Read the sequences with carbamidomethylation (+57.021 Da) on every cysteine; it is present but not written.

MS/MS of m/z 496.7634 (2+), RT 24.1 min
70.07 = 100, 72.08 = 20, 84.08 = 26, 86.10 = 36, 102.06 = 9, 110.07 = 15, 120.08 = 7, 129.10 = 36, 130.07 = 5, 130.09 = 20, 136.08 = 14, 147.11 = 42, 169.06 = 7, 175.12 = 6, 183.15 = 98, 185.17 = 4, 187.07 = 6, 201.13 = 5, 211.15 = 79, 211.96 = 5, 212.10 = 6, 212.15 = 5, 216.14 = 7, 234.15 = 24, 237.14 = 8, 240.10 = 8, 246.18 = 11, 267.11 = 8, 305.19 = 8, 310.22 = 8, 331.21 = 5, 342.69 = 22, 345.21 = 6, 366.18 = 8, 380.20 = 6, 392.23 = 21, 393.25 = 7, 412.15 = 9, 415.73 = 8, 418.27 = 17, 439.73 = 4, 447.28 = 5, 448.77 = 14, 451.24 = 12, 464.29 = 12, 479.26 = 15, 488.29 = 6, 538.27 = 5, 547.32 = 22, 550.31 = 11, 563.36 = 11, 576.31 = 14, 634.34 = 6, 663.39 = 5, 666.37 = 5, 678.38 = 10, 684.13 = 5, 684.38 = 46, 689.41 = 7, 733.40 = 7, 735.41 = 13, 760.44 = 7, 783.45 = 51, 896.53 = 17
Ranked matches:
#1 EGAGDVAFVK (prob. 0.99)
PTMs: none; Calculated monoisotopic mass: 991.4975 Da; Termini: one end was not made by the enzyme; Stretches of unproven order: E1-G2
Marked peaks: immonium V at 72.08, immonium K-17 at 84.08, a1 at 102.06, immonium F at 120.08, y1-18 at 129.10, y1-17 at 130.09, y1 at 147.11, b2-18 at 169.06, b2 at 187.07, b3-18 at 240.10, y2 at 246.18, y3 at 393.25, b5-18 at 412.15, y4 at 464.29, y5 at 563.36, y6 at 678.38, y7 at 735.41

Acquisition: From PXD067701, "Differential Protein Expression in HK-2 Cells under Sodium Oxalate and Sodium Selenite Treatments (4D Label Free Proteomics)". Derived from Homo sapiens. Conditions of this sample: strain: HK-2; material: cells; treatment: sodium oxalate. The protease here was trypsin. Mass spectrometer Q Exactive, fragmentation HCD.